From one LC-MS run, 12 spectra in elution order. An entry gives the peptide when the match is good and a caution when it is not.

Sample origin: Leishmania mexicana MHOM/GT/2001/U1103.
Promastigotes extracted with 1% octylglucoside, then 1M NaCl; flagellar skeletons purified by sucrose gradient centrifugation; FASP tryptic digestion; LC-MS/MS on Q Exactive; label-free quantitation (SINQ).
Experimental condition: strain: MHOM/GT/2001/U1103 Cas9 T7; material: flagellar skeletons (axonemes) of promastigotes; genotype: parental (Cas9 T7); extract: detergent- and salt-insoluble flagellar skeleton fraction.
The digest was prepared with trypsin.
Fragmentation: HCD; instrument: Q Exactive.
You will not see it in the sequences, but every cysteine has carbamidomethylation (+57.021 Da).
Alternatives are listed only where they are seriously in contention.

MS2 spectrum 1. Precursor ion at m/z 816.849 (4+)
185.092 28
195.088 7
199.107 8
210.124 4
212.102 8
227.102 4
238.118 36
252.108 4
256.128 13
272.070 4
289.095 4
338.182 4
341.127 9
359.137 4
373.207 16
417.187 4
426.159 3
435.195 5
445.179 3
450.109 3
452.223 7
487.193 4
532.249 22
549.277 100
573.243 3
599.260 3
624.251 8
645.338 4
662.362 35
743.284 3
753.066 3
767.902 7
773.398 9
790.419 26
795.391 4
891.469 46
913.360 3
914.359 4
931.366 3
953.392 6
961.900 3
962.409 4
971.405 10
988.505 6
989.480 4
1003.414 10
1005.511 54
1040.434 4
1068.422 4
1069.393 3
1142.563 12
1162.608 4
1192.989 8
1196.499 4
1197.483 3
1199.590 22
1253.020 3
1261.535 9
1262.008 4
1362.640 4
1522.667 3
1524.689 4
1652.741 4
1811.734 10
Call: PSAPTCQHGSYHQCECYGHNTQLPNYR at M+2
Reliability: 70%
Other contenders: PSAPTCQHGSYHQ[Deamidated]CECYGHNTQLPNYR at M+1 (25%)
Either deamidation, or the instrument picked a heavier isotope.
Source protein: Uncharacterized protein (LMXM_30_1680, E9B1W8)
Organism: Leishmania mexicana
Fragment annotation (top candidate):
y(2)+ +YR 338.182
y(3)+ +N 452.223
y(4)+ +P 549.277
y(5)+ +L 662.362
y(6)+ +Q 790.419
y(7)+ +T 891.469
y(8)+ +N 1005.511
y(9)+ +H 1142.563
y(10)+ +G 1199.590
y(11)+ +Y 1362.640
y(12)+ +C 1522.667
y(14)+ +CE 1811.734
b(2)+ +PS 185.092
b(3)+ +A 256.128
y(3)-NH3+ 435.195
y(4)-NH3+ 532.249
y(5)-NH3+ 645.338
y(6)-NH3+ 773.398
y(15)-NH3++ 961.900
b(3)-H2O+ 238.118
HG internal 195.088
PT internal 199.107
PN internal 212.102
HN internal 252.108
CQ internal 289.095
PTC-H2O internal 341.127
PTC internal 359.137
HGSY internal 445.179
CEC internal 450.109
PTCQ internal 487.193
PTCQH internal 624.251
y(15)-NH3++ isotope 962.409

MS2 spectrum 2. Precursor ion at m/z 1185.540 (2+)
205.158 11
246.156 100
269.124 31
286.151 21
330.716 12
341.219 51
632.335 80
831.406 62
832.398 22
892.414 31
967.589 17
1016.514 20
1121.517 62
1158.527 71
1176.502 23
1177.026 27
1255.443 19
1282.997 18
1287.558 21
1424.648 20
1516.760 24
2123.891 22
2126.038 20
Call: ERMTIAENHEHEMEGLSEAR at M+1
Reliability: 90%
Modifications: none
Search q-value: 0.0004
Source protein: Uncharacterized protein (LMXM_22_0730, E9AVQ7)
Organism: Leishmania mexicana
Stretches of unproven order: E1-R2, M3-E7, H11-E12, M13-E14, G15-E18, A19-R20
Fragment annotation:
y(2)+ +AR 246.156
y(6)+ 632.335
y(8)+ +ME 892.414
y(10)+ +HE 1158.527
y(11)+ +E 1287.558
y(12)+ +H 1424.648
b(2)+ +ER 286.151
b(7)+ 831.406
b(18)+ 2123.891
b(2)-NH3+ 269.124
parent-NH3++ 1176.502

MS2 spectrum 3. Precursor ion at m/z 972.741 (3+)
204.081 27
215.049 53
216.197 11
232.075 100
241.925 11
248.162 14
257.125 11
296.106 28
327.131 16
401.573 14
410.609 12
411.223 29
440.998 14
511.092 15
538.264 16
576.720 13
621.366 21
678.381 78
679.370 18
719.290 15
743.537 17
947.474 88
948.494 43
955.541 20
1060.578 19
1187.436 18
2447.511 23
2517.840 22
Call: ACYGDSETNNAVHCCDLPGDGPIYTK at M+2
Reliability: 65%
Other contenders: ACYGDSETNN[Deamidated]AVHCCDLPGDGPIYTK at M+1 (15%); ACYGDSETN[Deamidated]NAVHCCDLPGDGPIYTK at M+1 (15%)
Either deamidation, or the instrument picked a heavier isotope.
Source protein: DM10 domain-containing protein (LMXM_33_2980, E9B587)
Organism: Leishmania mexicana
Fragment annotation (top candidate):
y(2)+ +TK 248.162
y(3)+ +Y 411.223
y(5)+ +PI 621.366
y(6)+ +G 678.381
y(9)+ +PGD 947.474
y(10)+ +L 1060.578
b(2)+ +AC 232.075
b(22)-NH3++ 1187.436
a(2)+ 204.081
PGDG internal 327.131

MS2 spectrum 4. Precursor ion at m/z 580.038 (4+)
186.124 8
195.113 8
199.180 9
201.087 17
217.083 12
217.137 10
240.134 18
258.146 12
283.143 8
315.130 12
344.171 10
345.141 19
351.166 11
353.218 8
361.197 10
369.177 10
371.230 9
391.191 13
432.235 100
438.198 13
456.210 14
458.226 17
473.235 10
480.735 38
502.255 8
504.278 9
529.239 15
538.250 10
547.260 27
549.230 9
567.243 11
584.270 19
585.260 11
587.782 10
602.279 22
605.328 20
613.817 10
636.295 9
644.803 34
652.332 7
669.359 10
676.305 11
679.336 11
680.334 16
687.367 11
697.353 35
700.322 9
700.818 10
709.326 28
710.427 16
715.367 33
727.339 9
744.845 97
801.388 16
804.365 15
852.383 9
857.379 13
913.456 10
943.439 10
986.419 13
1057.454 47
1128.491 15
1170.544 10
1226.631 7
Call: EKSEQLIAENVDRQEDAWR at M+1
Reliability: 99%
Modifications: none
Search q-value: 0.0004
Source protein: Paraflagellar rod protein 2C (LMXM_16_1430, E9AQV6)
Organism: Leishmania mexicana
Stretches of unproven order: E1-K2, S3-Q5, W18-R19
Fragment annotation:
y(2)+ +WR 361.197
y(3)+ +A 432.235
y(4)+ +D 547.260
y(5)+ +E 676.305
y(6)+ +Q 804.365
y(7)++ +R 480.735
y(8)++ +D 538.250
y(9)++ +V 587.782
y(10)++ +N 644.803
y(11)++ +E 709.326
y(12)++ +A 744.845
y(13)++ +I 801.388
b(2)+ +EK 258.146
b(5)+ +SEQ 602.279
b(6)+ +L 715.367
y(2)-NH3+ 344.171
y(7)-NH3+ 943.439
y(8)-H2O++ 529.239
y(10)-NH3++ 636.295
y(11)-H2O++ 700.322
y(11)-NH3++ 700.818
y(15)-NH3++ 913.456
b(2)-H2O+ 240.134
b(4)-H2O+ 456.210
b(5)-H2O+ 584.270
b(6)-H2O+ 697.353
a(6)+ 687.367
AE internal 201.087
SE internal 217.083
AEN internal 315.130
SEQ internal 345.141
SEQL internal 458.226
KSEQ internal 473.235

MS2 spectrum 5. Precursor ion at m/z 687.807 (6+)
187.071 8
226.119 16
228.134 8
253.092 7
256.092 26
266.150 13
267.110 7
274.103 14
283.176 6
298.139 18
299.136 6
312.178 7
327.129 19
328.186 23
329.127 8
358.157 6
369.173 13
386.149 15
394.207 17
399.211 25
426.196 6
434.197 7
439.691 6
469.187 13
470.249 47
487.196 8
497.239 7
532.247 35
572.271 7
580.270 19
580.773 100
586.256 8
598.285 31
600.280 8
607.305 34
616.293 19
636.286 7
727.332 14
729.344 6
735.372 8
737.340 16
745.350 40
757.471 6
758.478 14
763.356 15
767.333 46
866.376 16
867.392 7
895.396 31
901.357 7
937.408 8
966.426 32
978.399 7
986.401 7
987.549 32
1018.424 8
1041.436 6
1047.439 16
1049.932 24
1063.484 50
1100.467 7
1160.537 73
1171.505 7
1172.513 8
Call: TAVGEGTFVPGACTIHEAYAM[Oxidation]AHDCPAEPPAQCHASHR at M+2
Reliability: 90%
Modifications: oxidation on M21
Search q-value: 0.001
Source protein: Uncharacterized protein (LMXM_31_0360, E9B2F7)
Organism: Leishmania mexicana
Stretches of unproven order: T1-T7, V9-C25, P26-E28, H37-R38
Fragment annotation:
y(2)+ +HR 312.178
y(3)+ +S 399.211
y(4)+ +A 470.249
y(5)+ +H 607.305
y(6)+ +C 767.333
y(7)+ +Q 895.396
y(7)+++ 299.136
y(8)+ +A 966.426
y(9)+ +P 1063.484
y(9)++ 532.247
y(10)+ +P 1160.537
y(10)++ 580.773
y(13)++ +PAE 729.344
b(7)+ 616.293
b(8)+ +F 763.356
y(7)-NH3++ 439.691
y(11)-H2O++ 636.286
b(6)-H2O+ 497.239
b(7)-H2O+ 598.285
b(8)-H2O+ 745.350
GE internal 187.071
PGA internal 226.119
AVG internal 228.134
HD internal 253.092
PPA internal 266.150
HE internal 267.110
PAE internal 298.139
CPA internal 329.127
PGAC internal 386.149
PPAQ internal 394.207
PGACT internal 487.196
PGACTI internal 600.280

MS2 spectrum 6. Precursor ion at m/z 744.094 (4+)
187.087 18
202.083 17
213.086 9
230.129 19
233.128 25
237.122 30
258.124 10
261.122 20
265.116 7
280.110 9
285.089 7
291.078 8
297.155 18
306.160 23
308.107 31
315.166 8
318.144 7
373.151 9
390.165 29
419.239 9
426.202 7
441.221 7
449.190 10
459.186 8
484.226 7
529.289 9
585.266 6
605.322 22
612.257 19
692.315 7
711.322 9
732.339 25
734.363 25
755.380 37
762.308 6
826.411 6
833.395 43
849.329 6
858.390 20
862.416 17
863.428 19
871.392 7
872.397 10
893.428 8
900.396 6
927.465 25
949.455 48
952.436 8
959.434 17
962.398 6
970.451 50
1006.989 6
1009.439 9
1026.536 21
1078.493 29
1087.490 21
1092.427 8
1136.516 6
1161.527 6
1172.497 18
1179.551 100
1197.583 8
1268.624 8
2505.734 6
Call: AWDPYESLPAQESTEANIHTFTGHDR at M+1
Reliability: 90%
Modifications: none
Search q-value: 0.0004
Source protein: Flagellar attachment zone protein 1 conserved domain-containing protein (LMXM_21_1240, E9AVA8)
Organism: Leishmania mexicana
Stretches of unproven order: A1-W2, P4-E6, L8-E15, N17-I18, G23-R26
Fragment annotation:
y(4)+ 484.226
y(5)+ +T 585.266
y(6)+ +F 732.339
y(7)+ +T 833.395
y(8)+ +H 970.451
y(10)+ +NI 1197.583
y(11)+ +A 1268.624
b(2)+ +AW 258.124
b(3)+ +D 373.151
b(6)+ +PYE 762.308
b(7)+ +S 849.329
y(8)-H2O+ 952.436
y(10)-H2O+ 1179.551
y(21)-H2O++ 1161.527
a(2)+ 230.129
PAQ internal 297.155
PYE internal 390.165

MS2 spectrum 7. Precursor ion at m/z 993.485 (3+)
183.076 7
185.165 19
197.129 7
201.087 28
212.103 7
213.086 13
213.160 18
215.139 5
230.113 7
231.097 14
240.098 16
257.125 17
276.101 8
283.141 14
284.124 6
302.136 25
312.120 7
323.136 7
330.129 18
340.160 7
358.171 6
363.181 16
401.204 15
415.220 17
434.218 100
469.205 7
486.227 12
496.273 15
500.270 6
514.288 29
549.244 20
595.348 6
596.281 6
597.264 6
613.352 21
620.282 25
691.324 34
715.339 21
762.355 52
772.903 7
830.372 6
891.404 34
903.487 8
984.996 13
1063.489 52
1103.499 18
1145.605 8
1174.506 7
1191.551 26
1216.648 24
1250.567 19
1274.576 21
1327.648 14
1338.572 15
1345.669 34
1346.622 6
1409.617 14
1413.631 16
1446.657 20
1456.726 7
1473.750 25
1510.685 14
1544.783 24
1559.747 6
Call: VLTEAVQQTQQQLTAM[Oxidation]QATEAAADAGMR at M+1
Reliability: 95%
Modifications: oxidation on M16
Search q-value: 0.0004
Source protein: Paraflagellar rod protein (LMXM_07_0310, E9AL41)
Organism: Leishmania mexicana
Stretches of unproven order: V1-L2, T3-A5, Q7-L13, A18-T19, G26-R28
Fragment annotation:
y(3)+ +GMR 363.181
y(4)+ +A 434.218
y(5)+ +D 549.244
y(6)+ +A 620.282
y(7)+ +A 691.324
y(8)+ +A 762.355
y(9)+ +E 891.404
y(11)+ +AT 1063.489
y(12)+ +Q 1191.551
y(12)++ 596.281
y(13)+ +M[Oxidation] 1338.572
y(14)+ +A 1409.617
y(15)+ +T 1510.685
b(2)+ +VL 213.160
b(5)+ +TEA 514.288
b(6)+ +V 613.352
y(6)-NH3++ 302.136
y(12)-NH3+ 1174.506
y(13)-CH4SO+ 1274.576
y(15)-CH4SO+ 1446.657
y(16)-CH4SO+ 1559.747
b(5)-H2O+ 496.273
b(6)-H2O+ 595.348
a(2)+ 185.165
EA-H2O internal 183.076
LT-H2O internal 197.129
EA internal 201.087
QT-H2O internal 212.103
TE-H2O internal 213.086
LT internal 215.139
QT internal 230.113
TE internal 231.097
QQ internal 257.125
M[Oxidation]Q internal 276.101
QQT-H2O internal 340.160
QQT internal 358.171
TEAV internal 401.204
LTEA internal 415.220

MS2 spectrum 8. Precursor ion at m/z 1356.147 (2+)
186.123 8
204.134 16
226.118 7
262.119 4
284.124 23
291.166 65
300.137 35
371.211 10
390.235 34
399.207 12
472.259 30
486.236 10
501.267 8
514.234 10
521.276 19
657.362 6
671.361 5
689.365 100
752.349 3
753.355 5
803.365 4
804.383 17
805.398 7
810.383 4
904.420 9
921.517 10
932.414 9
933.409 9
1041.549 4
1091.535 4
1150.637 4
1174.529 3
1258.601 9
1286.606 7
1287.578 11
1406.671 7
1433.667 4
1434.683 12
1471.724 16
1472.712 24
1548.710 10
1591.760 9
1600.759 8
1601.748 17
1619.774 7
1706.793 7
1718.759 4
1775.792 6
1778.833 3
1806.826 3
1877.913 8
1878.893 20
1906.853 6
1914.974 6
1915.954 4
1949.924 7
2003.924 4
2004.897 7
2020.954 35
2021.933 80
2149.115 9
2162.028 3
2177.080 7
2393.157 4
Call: FGTDEPREPSGLFN[Deamidated]ASTVDPAMVSGK at M+1
Reliability: 80%
Other contenders: FGTDEPREPSGLFNASTVDPAMVSGK at M+2 (5%)
Either deamidation, or the instrument picked a heavier isotope.
Source protein: Uncharacterized protein (LMXM_31_0350, E9B2F6)
Organism: Leishmania mexicana
Fragment annotation (top candidate):
y(2)+ +GK 204.134
y(3)+ +S 291.166
y(4)+ +V 390.235
y(5)+ +M 521.276
y(7)+ +PA 689.365
y(8)+ +D 804.383
y(11)+ +STV 1091.535
y(18)+ 1778.833
b(7)+ 803.365
b(8)+ +E 932.414
b(12)+ 1286.606
b(13)+ +F 1433.667
b(14)+ +N[Deamidated] 1548.710
b(15)++ +A 810.383
b(16)+ +S 1706.793
b(17)++ +T 904.420
b(18)+ +V 1906.853
b(19)+ +D 2021.933
y(2)-H2O+ 186.123
y(7)-H2O+ 671.361
y(14)-H2O+ 1406.671
b(15)-H2O+ 1601.748
b(19)-H2O+ 2003.924
b(19)-NH3+ 2004.897
a(12)+ 1258.601
a(18)+ 1878.893
DPA internal 284.124
PAM internal 300.137
PAMV internal 399.207
PAMVS internal 486.236
b(8)+ isotope 933.409
b(13)+ isotope 1434.683

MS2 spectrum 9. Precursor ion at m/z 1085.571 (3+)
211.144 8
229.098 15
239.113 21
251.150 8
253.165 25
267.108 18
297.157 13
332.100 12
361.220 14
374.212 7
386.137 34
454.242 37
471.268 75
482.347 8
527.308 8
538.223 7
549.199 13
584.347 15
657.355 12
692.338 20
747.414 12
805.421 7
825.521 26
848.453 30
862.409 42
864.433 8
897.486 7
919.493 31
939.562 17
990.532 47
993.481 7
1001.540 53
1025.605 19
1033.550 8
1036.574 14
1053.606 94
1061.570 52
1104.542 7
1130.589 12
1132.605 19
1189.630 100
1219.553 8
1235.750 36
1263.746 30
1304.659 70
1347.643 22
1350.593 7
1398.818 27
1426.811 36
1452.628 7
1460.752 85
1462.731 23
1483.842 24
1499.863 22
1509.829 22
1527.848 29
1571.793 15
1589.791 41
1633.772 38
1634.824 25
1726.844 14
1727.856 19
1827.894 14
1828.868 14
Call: LRVLTLENNPLYTHEGVDGAAAATYIPAQR at M+1
Reliability: 99%
Modifications: none
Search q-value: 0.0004
Source protein: Leucine-rich repeat protein (LMXM_10_0180, E9AN24)
Organism: Leishmania mexicana
Stretches of unproven order: L1-L4, T5-E7, P10-L11, G16-V17, A28-R30
Fragment annotation:
y(3)+ +AQR 374.212
y(4)+ +P 471.268
y(5)+ +I 584.347
y(6)+ +Y 747.414
y(7)+ +T 848.453
y(8)+ +A 919.493
y(9)+ +A 990.532
y(10)+ +A 1061.570
y(11)+ +A 1132.605
y(12)+ +G 1189.630
y(13)+ +D 1304.659
y(15)+ +GV 1460.752
y(16)+ +E 1589.791
y(17)+ +H 1726.844
y(18)+ +T 1827.894
b(4)+ 482.347
b(7)+ +TLE 825.521
b(8)+ +N 939.562
b(9)+ +N 1053.606
b(9)++ 527.308
b(11)+ +PL 1263.746
b(12)+ +Y 1426.811
b(13)+ +T 1527.848
b(15)++ +HE 897.486
y(4)-NH3+ 454.242
y(16)-H2O+ 1571.793
b(2)-NH3+ 253.165
b(9)-NH3+ 1036.574
b(13)-H2O+ 1509.829
a(9)+ 1025.605
a(11)+ 1235.750
a(12)+ 1398.818
a(13)+ 1499.863
PL internal 211.144
TH internal 239.113
HE internal 267.108
PAQ internal 297.157
y(17)+ isotope 1727.856

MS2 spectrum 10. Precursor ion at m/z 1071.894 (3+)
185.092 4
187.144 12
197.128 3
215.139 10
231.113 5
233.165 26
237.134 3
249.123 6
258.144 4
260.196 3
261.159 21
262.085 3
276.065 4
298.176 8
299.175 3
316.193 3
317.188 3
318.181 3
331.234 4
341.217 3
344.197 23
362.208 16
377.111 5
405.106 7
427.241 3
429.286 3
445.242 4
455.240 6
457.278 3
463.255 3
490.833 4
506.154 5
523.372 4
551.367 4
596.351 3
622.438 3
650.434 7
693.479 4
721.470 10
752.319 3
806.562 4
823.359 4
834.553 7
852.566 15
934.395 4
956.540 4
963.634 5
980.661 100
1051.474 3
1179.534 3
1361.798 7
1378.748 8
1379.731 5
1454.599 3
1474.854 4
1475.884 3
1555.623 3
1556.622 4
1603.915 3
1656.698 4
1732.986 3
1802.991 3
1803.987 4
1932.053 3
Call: LFTLTTTCDEVQAEQ[Deamidated]LHEDPRLALVALK at M+1
Reliability: 80%
Other contenders: LFTLTTTCDEVQAEQLHEDPRLALVALK at M+2 (5%)
Either deamidation, or the instrument picked a heavier isotope.
Source protein: Uncharacterized protein (LMXM_18_1625, E9ARU7)
Organism: Leishmania mexicana
Fragment annotation (top candidate):
y(2)+ +LK 260.196
y(3)+ +A 331.234
y(9)+ 980.661
y(9)++ 490.833
y(12)+ +HED 1361.798
y(14)+ +Q[Deamidated]L 1603.915
y(16)+ +AE 1803.987
y(17)+ +Q 1932.053
b(2)+ +LF 261.159
b(3)+ +T 362.208
y(9)-NH3+ 963.634
b(3)-H2O+ 344.197
b(4)-H2O+ 457.278
a(2)+ 233.165
TL-CO internal 187.144
TL-H2O internal 197.128
TL internal 215.139
FT-H2O internal 231.113
FT internal 249.123
TC internal 262.085
CD internal 276.065
TCD internal 377.111
CDE internal 405.106
FTLT internal 463.255
TCDE internal 506.154
PRLAL internal 551.367
PRLALV internal 650.434

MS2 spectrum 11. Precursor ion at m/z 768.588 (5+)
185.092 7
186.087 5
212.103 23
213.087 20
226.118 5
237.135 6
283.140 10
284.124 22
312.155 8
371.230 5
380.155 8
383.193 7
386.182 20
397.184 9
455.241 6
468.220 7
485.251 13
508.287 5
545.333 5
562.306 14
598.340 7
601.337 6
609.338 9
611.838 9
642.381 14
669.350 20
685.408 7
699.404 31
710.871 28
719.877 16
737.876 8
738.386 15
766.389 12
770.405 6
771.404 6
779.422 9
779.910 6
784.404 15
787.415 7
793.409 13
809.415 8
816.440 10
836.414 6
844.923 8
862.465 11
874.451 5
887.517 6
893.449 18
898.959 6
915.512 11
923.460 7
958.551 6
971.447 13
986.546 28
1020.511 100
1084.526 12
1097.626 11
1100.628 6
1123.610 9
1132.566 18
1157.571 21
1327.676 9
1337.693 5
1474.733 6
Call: RVTLSQMVAHVDTFPNANAPDVFGLHPNAETGYLR at M+1
Reliability: 75%
Other contenders: RVTLSQMVAHVDTFPNAN[Deamidated]APDVFGLHPNAETGYLR (20%)
Either deamidation, or the instrument picked a heavier isotope.
Source protein: Dynein heavy chain (LMXM_33_3880, E9B5I1)
Organism: Leishmania mexicana
Fragment annotation (top candidate):
y(4)+ 508.287
y(5)+ +T 609.338
y(6)+ +E 738.386
y(7)+ +A 809.415
y(8)+ +N 923.460
y(9)+ +P 1020.511
y(10)+ +H 1157.571
y(12)+ +GL 1327.676
y(13)+ +F 1474.733
y(13)++ 737.876
y(14)++ +V 787.415
y(15)++ +D 844.923
y(16)++ +P 893.449
b(7)+ 816.440
b(8)+ +V 915.512
b(9)+ +A 986.546
b(10)+ +H 1123.610
b(10)++ 562.306
b(11)++ +V 611.838
b(12)+ +D 1337.693
b(12)++ 669.350
b(13)++ +T 719.877
b(14)++ +F 793.409
b(16)++ +PN 898.959
y(15)-NH3++ 836.414
b(13)-H2O++ 710.871
b(14)-H2O++ 784.404
a(8)+ 887.517
a(9)+ 958.551
PD-CO internal 185.092
NA internal 186.087
PN internal 212.103
PD internal 213.087
HV internal 237.135
PNA internal 283.140
APD internal 284.124
PDV internal 312.155
APDV internal 383.193
PNAN internal 397.184
FGLH internal 455.241
PNANA internal 468.220

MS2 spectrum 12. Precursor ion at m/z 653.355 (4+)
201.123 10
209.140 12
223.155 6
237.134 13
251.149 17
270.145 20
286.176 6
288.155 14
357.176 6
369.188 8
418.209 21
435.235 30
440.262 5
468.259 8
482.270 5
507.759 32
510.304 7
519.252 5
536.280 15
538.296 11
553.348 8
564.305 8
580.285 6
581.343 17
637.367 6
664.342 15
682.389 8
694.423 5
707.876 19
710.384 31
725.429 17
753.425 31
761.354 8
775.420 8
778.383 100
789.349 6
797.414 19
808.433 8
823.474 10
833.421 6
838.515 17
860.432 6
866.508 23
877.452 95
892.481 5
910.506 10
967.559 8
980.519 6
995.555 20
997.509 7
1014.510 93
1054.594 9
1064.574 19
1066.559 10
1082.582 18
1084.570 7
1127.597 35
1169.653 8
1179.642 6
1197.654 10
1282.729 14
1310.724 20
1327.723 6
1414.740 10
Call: TAIPRDVLESISSLLHVNQTPYR at M+1
Reliability: 99%
Modifications: none
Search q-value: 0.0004
Source protein: Paraflagellar rod component (LMXM_36_4230, E9ATK7)
Organism: Leishmania mexicana
Stretches of unproven order: T1-I3, P4-V7, S13-L14, P21-R23
Fragment annotation:
y(3)+ +PYR 435.235
y(4)+ +T 536.280
y(5)+ +Q 664.342
y(6)+ +N 778.383
y(7)+ +V 877.452
y(8)+ +H 1014.510
y(8)++ 507.759
y(9)+ +L 1127.597
y(9)++ 564.305
y(11)+ +SL 1327.723
y(12)+ +S 1414.740
y(12)++ 707.876
y(20)+++ 775.420
b(3)+ +TAI 286.176
b(7)+ 753.425
b(8)+ +L 866.508
b(9)+ +E 995.555
b(10)+ +S 1082.582
y(3)-NH3+ 418.209
y(4)-NH3+ 519.252
y(6)-NH3+ 761.354
y(7)-NH3+ 860.432
b(10)-H2O+ 1064.574
a(7)+ 725.429
a(8)+ 838.515
a(9)+ 967.559
a(10)+ 1054.594
SI internal 201.123
HV-CO internal 209.140
LH-CO internal 223.155
HV internal 237.134
LH internal 251.149
SIS-H2O internal 270.145
SIS internal 288.155
PRD internal 369.188
PRDV internal 468.259
IPRD internal 482.270
PRDVL internal 581.343
PRDVLE internal 710.384